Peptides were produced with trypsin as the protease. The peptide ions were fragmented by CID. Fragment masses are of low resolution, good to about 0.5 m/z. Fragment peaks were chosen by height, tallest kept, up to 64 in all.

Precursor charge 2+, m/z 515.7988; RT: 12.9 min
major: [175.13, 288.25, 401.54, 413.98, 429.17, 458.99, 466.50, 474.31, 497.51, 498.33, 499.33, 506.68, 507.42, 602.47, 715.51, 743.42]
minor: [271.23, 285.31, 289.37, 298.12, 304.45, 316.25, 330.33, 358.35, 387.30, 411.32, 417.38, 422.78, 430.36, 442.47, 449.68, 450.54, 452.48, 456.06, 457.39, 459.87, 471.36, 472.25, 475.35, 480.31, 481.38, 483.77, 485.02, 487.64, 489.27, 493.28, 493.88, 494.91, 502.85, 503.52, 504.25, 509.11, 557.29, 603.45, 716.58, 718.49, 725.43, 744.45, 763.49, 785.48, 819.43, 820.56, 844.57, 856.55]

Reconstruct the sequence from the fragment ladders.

The precursor, m/z 515.7988 with charge state 2+, has neutral mass 1029.583 Da.

Series: y; read from: C-terminus; start: water plus a proton (19.018):
y1 175.13: +156.11 = R
y2 288.25: +113.12 = L/I
y3 417.38: +129.13 = E
y4 474.31: +56.93 = G
y5 602.47: +128.16 = K/Q
y6 715.51: +113.04 = L/I
y7 844.57: +129.06 = E
MH+ minus the last y ion: 186.02 = a gap (could be W, or A + D, or E + G, or S + V, in either order)

b series read N-terminus first; origin at a proton (1.007):
b? 316.25: +315.24 = a gap (could be E + W, in either order)
b? 429.17: +112.92 = L/I
b? 557.29: +128.12 = K/Q
b? 743.42: +186.13 = a gap (could be W, or A + D, or E + G, or S + V, in either order)
b? 856.55: +113.13 = L/I
The last b ion falls 156.03 short of MH+ minus water, which corresponds to R

Putting the steps together: [gap 186.02]EL(K/Q)GELR. This is not a full sequence. L is written for L/I.

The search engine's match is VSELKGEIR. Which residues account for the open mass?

Gap 186.02 -> VS (186.100)
The whole peptide comes to 1029.582 Da, against 1029.583 measured.

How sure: 0.99
Identified fragments:
175.13,y1
271.23,y2-NH3
288.25,y2
298.12,b3-H2O
316.25,b3
411.32,b4-H2O
413.98,y7-H2O^2
417.38,y3
422.78,y7^2
429.17,b4
430.36,b4+i
466.50,y8^2
474.31,y4
475.35,y4+i
506.68,p-H2O^2
557.29,b5
602.47,y5
603.45,y5+i
715.51,y6
716.58,y6+i
725.43,b7-H2O
743.42,b7
744.45,b7+i
844.57,y7
856.55,b8